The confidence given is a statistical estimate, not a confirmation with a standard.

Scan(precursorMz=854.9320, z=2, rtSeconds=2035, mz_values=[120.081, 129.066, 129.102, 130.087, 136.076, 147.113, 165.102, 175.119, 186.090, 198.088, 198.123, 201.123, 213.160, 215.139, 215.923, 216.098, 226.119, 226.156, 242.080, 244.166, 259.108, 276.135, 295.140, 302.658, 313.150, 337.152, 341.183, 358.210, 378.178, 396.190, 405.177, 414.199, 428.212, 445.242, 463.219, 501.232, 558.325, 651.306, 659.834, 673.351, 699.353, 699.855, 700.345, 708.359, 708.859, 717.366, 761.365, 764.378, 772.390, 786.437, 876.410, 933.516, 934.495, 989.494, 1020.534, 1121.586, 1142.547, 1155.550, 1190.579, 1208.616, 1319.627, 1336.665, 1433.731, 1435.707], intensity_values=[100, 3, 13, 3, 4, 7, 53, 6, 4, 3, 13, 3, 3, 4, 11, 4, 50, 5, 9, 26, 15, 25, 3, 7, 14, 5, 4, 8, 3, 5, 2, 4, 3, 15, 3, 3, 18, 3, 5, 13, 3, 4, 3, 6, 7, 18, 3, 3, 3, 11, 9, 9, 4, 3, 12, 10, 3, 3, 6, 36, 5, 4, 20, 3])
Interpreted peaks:
* 147.113 = y1
* 244.166 = y2
* 358.210 = y3
* 445.242 = y4
* 558.325 = y5
* 673.351 = y6
* 786.437 = y7
* 933.516 = y8
* 1020.534 = y9
* 1121.586 = y10
* 1208.616 = y11
* 1336.665 = y12
* 1433.731 = y13
* 717.366 = y13^2
* 276.135 = b2
* 129.102 = y1-H2O
* 130.087 = y1-NH3
* 226.156 = y2-H2O
* 341.183 = y3-NH3
* 428.212 = y4-NH3
* 659.834 = y12-H2O^2
* 708.359 = y13-H2O^2
* 708.859 = y13-NH3^2
* 772.390 = y14-H2O^2
* 259.108 = b2-NH3
* 198.088 = int QS-H2O
* 198.123 = int QP-CO
* 201.123 = int IS
* 216.098 = int QS
* 226.119 = int QP
* 295.140 = int PQS-H2O
* 313.150 = int PQS
* 414.199 = int PQST
* 463.219 = int SFLD
* 501.232 = int PQSTS
* 120.081 = immonium F
Top hit: FQPQSTSFLDISNPK - near certain, 99%
Mods: none; Elemental formula: C77H117N19O25; Calculated monoisotopic mass: 1707.8468 Da; Mass error: +1.5 ppm; Explained intensity: 74%; Bonds covered: 13 of 14; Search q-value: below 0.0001; Source protein: Ubiquitin fusion degradation protein 1 (EmuJ_000786200, A0A068Y658); Protein's organism: Echinococcus multilocularis; Measured neutral mass: 1707.849 Da

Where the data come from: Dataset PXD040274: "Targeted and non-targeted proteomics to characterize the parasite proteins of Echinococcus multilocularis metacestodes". Organism of origin: Echinococcus multilocularis. Conditions of this sample: material: metacestode vesicle tissue; method: nanoLC C18, Q Exactive, data-dependent label-free. The proteins were cleaved with trypsin. Fragmented using HCD.